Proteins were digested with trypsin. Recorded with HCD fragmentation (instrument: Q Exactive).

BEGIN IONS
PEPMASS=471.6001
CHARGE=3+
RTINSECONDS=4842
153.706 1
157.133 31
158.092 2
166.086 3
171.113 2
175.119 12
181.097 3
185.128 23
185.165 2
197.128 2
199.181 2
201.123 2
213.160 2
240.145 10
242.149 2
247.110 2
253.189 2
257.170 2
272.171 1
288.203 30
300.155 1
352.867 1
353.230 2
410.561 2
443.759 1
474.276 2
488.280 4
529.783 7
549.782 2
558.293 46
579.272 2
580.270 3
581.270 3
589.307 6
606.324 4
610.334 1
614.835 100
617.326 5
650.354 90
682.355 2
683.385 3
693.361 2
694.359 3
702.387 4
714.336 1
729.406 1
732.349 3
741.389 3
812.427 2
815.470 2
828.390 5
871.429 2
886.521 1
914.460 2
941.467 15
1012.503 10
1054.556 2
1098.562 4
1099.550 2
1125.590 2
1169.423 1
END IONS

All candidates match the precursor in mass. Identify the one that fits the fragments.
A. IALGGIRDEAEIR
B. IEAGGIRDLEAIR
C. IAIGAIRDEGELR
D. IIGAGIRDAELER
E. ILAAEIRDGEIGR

IALGGIRDEAEIR, candidate A. The b and y ion matches total 11 for A, 7 for B, 9 for C, 5 for D and 4 for E.

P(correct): 99%
Ion assignments: 175.119 -> y1, 288.203 -> y2, 488.280 -> y4, 617.326 -> y5, 732.349 -> y6, 529.783 -> y9^2, 558.293 -> y10^2, 614.835 -> y11^2, 650.354 -> y12^2, 185.128 -> b2, 1125.590 -> b11, 158.092 -> y1-NH3, 714.336 -> y6-H2O, 871.429 -> y7-NH3, 1098.562 -> y10-NH3, 549.782 -> y10-NH3^2, 606.324 -> y11-NH3^2, 157.133 -> a2, 171.113 -> int(LG), 242.149 -> int(ALG)